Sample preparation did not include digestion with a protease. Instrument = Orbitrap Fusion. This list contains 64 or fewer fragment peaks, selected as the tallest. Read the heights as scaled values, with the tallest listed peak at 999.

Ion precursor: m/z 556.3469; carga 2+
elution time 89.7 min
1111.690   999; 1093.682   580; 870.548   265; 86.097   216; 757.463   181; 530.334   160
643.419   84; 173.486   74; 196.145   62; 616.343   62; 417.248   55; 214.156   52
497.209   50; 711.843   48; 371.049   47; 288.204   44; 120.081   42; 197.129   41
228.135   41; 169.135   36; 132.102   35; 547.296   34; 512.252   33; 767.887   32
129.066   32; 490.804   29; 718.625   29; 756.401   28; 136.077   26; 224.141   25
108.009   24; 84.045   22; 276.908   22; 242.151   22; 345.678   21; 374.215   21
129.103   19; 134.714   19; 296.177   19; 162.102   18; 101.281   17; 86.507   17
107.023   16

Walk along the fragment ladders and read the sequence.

Charge 2+ and m/z 556.3469 put the neutral mass of the precursor at 1110.679 Da.

y ladder as read from the C-terminus, with water plus a proton (19.018) as the base:
y1 132.102: +113.084 = L/I
y2 288.204: +156.102 = R
y3 417.248: +129.044 = E
y4 530.334: +113.086 = L/I
y5 643.419: +113.085 = L/I
y6 757.463: +114.044 = N
y7 870.548: +113.085 = L/I
From the last y ion up to MH+: 241.14 = a gap that may be L/I + Q (this step gives no order)

Together the steps give {241.14}LNLLERL, with each open stretch written as its mass. L stands for leucine or isoleucine, which have the same mass.

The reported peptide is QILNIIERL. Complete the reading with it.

241.14 = QI (calculated 241.143)
Calculated mass 1110.676 Da; observed 1110.679 Da.

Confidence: 99%
Peak assignments:
132.10	y(1)
288.20	y(2)
417.25	y(3)
530.33	y(4)
643.42	y(5)
757.46	y(6)
870.55	y(7)
242.15	b(2)
490.80	b(8)(2+)
224.14	b(2)-18
214.16	a(2)
1111.69	precursor
84.05	imm(E-18)
86.10	imm(L/I)